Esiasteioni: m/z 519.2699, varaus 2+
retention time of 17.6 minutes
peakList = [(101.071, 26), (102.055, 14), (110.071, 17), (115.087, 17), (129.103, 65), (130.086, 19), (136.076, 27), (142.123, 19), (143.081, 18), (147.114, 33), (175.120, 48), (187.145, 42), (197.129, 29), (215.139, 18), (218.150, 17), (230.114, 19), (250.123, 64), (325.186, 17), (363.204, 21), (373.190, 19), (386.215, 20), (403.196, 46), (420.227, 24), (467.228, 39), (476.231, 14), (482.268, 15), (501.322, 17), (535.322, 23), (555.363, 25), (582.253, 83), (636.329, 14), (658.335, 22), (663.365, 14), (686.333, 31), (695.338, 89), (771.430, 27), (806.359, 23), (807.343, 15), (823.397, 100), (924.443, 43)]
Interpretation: LTQIDYER [high]
Formula: C45H72N12O16
Bond coverage: 6 of 7
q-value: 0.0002
Protein: GNAT family N-acetyltransferase (C3Y92_15155, A0A4P6HP76)
Location: 777-784
Residues the ladder does not order: Y6-E7
Labelled peaks:
101.071	imm. Q
102.055	imm. E
136.076	imm. Y
175.120	y1
187.145	a2
197.129	b2-H2O
215.139	b2
230.114	int TQ
325.186	b3-H2O
403.196	y6-H2O(2+)
467.228	y3
582.253	y4
695.338	y5
823.397	y6
924.443	y7

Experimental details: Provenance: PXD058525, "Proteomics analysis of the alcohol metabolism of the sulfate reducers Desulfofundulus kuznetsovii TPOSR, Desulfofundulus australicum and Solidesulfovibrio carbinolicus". Conditions of this sample: material: cells; genotype: wild type; treatment: electron donor: methanol; dose: 20 mM; medium: sulfate basal medium with cobalt and vitamin B12; time: mid-exponential phase. The peptides result from digestion with trypsin. Run on Orbitrap Exploris 480, fragmented with HCD.